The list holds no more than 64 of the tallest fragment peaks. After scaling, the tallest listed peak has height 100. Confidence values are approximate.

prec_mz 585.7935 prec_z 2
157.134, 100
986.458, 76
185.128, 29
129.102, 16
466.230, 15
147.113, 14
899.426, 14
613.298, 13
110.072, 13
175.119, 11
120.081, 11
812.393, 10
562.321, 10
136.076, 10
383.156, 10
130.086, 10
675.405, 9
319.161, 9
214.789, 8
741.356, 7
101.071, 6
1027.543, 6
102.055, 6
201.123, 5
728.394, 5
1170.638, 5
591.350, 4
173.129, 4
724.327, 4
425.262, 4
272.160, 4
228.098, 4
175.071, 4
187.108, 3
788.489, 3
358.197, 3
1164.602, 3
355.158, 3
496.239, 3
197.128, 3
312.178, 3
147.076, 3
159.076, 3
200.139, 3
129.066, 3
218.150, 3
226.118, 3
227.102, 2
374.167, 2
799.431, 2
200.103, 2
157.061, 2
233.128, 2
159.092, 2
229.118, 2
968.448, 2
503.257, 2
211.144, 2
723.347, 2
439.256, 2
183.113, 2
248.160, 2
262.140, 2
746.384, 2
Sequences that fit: {"AISSAQFFGDK": 0.99}
Modifications: none
Monoisotopic mass: 1169.5717 Da
Share of listed intensity explained: 70%
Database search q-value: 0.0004
Precursor neutral mass: 1169.572 Da
Peak assignments:
* 101.071 = Imm-Q
* 120.081 = Imm-F
* 129.102 = y1-H2O
* 130.086 = y1-NH3
* 147.076 = int(SS-CO)
* 147.113 = y1
* 157.061 = int(SS-H2O)
* 157.134 = a2
* 159.076 = int(SA)
* 173.129 = int(IS-CO)
* 175.071 = int(SS)
* 183.113 = int(IS-H2O)
* 185.128 = b2
* 200.103 = int(AQ)
* 201.123 = int(IS)
* 262.140 = y2
* 272.160 = b3
* 319.161 = y3
* 374.167 = int(SSAQ)
* 466.230 = y4
* 613.298 = y5
* 723.347 = y6-H2O
* 724.327 = y6-NH3
* 741.356 = y6
* 812.393 = y7
* 899.426 = y8
* 968.448 = y9-H2O
* 986.458 = y9

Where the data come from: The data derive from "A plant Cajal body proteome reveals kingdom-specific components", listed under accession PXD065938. The sample comes from Nicotiana benthamiana. Conditions of this sample: material: leaf; extract: streptavidin-enriched biotinylated proteins; treatment: biotin labelling; method: Q Exactive HF, top7; pooled peak list. Peptides were produced with trypsin as the protease. These are deconvoluted peaks, so an ion of higher charge, the precursor included, can appear at its 1+ m/z.